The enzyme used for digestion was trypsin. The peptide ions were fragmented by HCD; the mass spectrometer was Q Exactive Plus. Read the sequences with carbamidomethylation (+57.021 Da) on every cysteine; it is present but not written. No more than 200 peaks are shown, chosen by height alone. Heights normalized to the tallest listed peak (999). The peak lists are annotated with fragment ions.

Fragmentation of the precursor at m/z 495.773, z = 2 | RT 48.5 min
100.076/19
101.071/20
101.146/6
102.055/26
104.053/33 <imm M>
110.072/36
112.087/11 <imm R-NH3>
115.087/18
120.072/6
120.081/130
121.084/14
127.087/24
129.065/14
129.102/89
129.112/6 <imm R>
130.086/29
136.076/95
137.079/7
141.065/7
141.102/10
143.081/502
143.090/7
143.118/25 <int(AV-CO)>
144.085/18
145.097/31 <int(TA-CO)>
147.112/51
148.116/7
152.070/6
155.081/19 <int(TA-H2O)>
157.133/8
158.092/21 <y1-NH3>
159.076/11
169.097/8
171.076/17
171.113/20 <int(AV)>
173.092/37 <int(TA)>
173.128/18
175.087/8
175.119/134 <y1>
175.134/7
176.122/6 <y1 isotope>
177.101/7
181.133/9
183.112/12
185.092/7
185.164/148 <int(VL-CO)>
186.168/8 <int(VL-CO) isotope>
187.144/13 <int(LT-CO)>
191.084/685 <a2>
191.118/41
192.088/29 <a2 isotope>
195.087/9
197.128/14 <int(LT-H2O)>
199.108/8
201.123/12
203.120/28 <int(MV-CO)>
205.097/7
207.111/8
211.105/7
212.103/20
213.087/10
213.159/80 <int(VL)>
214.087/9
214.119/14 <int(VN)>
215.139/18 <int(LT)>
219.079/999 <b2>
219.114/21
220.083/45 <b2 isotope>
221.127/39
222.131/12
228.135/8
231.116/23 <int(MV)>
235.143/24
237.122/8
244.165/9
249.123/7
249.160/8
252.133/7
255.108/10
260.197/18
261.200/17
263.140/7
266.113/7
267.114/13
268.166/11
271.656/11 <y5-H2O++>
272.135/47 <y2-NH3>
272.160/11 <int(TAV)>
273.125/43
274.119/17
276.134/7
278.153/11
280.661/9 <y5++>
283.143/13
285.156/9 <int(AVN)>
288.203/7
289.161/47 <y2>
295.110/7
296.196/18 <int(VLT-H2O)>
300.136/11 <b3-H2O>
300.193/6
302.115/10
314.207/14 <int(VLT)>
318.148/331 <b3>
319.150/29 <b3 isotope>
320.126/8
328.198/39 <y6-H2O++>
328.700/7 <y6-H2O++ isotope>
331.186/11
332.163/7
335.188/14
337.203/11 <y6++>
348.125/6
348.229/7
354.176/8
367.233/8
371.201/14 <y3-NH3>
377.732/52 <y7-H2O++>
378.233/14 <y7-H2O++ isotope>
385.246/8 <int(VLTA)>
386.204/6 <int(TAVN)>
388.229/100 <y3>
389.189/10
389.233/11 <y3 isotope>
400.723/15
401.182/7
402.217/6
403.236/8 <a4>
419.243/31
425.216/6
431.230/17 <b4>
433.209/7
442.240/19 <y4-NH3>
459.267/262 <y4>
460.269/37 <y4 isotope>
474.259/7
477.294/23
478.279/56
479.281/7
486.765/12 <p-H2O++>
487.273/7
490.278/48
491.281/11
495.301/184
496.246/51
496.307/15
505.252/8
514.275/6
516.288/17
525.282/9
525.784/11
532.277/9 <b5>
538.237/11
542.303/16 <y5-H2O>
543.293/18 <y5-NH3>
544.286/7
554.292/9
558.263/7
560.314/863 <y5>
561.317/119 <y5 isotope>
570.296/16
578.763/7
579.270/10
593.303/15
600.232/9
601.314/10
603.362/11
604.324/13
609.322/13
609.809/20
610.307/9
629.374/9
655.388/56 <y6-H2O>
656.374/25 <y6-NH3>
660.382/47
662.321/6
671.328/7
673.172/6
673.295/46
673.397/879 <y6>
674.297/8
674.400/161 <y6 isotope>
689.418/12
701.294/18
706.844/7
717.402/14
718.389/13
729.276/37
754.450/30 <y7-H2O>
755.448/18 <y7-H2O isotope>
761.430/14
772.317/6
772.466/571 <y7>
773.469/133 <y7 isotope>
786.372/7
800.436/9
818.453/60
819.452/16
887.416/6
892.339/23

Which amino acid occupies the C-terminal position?
R (arginine).

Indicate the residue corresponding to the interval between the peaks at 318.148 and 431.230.
Peak-to-peak difference 113.082; matches leucine or isoleucine (L/I), residue mass 113.084.

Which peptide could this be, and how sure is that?
1. SMVLTAVNR - very high, 99%

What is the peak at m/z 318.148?
m/z 318.148 represents b3, namely the first 3 residues (SMV), charge 1+.

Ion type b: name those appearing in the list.
b2, b3, b4 and b5.